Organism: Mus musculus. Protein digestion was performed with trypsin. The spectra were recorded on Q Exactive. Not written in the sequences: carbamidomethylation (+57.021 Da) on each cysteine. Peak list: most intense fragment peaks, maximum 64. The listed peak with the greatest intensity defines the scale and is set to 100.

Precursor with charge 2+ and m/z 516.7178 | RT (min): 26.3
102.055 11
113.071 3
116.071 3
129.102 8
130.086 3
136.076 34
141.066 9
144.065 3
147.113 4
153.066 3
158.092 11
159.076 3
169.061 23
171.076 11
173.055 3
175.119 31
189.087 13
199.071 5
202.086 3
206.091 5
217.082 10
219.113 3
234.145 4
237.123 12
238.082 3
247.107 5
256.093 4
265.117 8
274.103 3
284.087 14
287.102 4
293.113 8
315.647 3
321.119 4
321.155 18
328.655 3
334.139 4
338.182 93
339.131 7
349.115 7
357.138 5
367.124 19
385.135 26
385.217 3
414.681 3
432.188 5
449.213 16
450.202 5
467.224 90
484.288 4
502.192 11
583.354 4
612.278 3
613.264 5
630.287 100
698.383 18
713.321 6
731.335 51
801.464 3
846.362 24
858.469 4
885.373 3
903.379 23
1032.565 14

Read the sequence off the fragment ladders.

The 2+ precursor ion, m/z 516.7178, has neutral mass 1031.421 Da.

Series: y; read from: C-terminus; start: water plus a proton (19.018):
y1 175.119: +156.101 = R
y2 338.182: +163.063 = Y
y3 467.224: +129.042 = E
y4 630.287: +163.063 = Y
y5 731.335: +101.048 = T
y6 846.362: +115.027 = D
y7 903.379: +57.017 = G
Final y -> MH+: 129.05 = E

The peptide matched here is EGDTYEYR; its mass is calculated as 1031.420 Da.

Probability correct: 99%
Peaks accounted for: 102.055 -> a1; 136.076 -> imm Y; 158.092 -> y1-NH3; 159.076 -> a2; 169.061 -> b2-H2O; 173.055 -> GD internal; 175.119 -> y1; 189.087 -> DT-CO internal; 199.071 -> DT-H2O internal; 217.082 -> DT internal; 237.123 -> TY-CO internal; 247.107 -> TY-H2O internal; 265.117 -> TY internal; 274.103 -> a3; 284.087 -> b3-H2O; 293.113 -> YE internal; 315.647 -> y4^2; 321.155 -> y2-NH3; 338.182 -> y2; 385.135 -> b4-H2O; 414.681 -> y6-H2O^2; 449.213 -> y3-H2O; 450.202 -> y3-NH3; 467.224 -> y3; 612.278 -> y4-H2O; 613.264 -> y4-NH3; 630.287 -> y4; 713.321 -> y5-H2O; 731.335 -> y5; 846.362 -> y6; 885.373 -> y7-H2O; 903.379 -> y7
Probable co-eluting peptide: RLDVVDTSK, charge 2, m/z 516.79; its peaks: 147.113 -> y1; 234.145 -> y2; 385.217 -> b3; 484.288 -> b4; 583.354 -> b5; 698.383 -> b6